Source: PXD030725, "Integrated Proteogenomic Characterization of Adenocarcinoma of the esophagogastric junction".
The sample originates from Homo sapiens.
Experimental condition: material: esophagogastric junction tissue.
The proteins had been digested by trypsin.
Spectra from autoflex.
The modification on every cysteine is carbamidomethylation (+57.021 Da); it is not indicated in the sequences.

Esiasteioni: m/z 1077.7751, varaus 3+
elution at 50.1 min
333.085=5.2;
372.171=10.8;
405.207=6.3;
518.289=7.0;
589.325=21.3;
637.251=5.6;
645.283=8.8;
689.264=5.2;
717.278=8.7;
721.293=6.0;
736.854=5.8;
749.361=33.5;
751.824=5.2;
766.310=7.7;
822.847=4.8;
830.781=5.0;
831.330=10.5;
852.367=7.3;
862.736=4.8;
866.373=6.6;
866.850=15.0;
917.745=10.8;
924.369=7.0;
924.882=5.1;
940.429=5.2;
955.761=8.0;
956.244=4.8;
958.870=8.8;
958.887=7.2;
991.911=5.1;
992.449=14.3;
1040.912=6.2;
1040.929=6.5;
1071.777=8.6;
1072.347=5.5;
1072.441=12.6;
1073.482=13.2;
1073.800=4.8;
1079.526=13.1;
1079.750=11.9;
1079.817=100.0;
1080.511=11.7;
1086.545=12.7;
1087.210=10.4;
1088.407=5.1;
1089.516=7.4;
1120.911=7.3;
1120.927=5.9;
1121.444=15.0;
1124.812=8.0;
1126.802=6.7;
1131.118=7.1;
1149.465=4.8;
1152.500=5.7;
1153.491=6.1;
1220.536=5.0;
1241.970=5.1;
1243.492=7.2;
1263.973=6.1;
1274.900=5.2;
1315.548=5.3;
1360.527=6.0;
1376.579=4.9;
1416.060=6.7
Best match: VAACNVHSTCGDCVGAADAYCGWCALETR (confidence 90%)
Elemental formula: C130H199N41O46S5 | Calculated mass: 3230.3096 Da | Mass error: -1.9 ppm | Bond coverage: 9 of 28 | Protein: Plexin-D1 (PLXND1, Q9Y4D7) | Species: Homo sapiens | Measured neutral mass: 3230.303 Da | Order not shown by the fragments: V1-T9, C10-V14, G15-A19, G22-W23, E27-R29
Annotation: {"333.085": "internal CGD", "405.207": "y3", "518.289": "y4", "589.325": "y5", "749.361": "y6", "766.310": "b14++", "940.429": "b9", "958.887": "b19++", "992.449": "y8", "1071.777": "prec-H2O+++", "1152.500": "y9", "1241.970": "b23++", "1315.548": "y10"}